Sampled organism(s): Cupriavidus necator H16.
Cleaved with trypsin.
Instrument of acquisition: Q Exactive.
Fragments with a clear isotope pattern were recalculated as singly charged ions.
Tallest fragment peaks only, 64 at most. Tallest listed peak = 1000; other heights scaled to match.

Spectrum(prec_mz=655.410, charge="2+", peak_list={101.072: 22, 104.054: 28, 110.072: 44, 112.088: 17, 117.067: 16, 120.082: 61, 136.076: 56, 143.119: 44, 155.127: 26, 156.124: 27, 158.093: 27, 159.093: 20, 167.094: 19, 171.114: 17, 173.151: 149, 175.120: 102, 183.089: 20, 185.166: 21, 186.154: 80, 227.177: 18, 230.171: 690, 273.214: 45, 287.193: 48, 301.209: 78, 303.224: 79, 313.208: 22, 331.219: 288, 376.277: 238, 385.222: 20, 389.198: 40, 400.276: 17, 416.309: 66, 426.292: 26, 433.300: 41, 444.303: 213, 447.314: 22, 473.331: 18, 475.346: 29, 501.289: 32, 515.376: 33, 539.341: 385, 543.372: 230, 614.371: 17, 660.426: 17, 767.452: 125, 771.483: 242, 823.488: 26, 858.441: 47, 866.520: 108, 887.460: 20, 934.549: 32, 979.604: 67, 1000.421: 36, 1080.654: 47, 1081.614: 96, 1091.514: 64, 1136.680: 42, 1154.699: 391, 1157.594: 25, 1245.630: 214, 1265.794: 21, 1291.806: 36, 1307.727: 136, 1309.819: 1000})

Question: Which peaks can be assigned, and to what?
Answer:
- precursor, 1309.819
- intact tag, 230.171
- y2, 539.341
- b1, 331.219
- b5, 771.483
- y1, 376.277
- b3, 543.372
- b2, 444.303
- y4, 767.452
- y5, 866.520
- a1, 303.224
- y6, 979.604
- a2, 416.309
- Imm-Y, 136.076
- a3, 515.376
- b6, 934.549
- b2-H2O, 426.292

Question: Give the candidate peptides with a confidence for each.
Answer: (+229.16)-TIVIDYK(+229.16)
Confidence: probable, 95%

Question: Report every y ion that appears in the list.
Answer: y1, y2, y4, y5 and y6.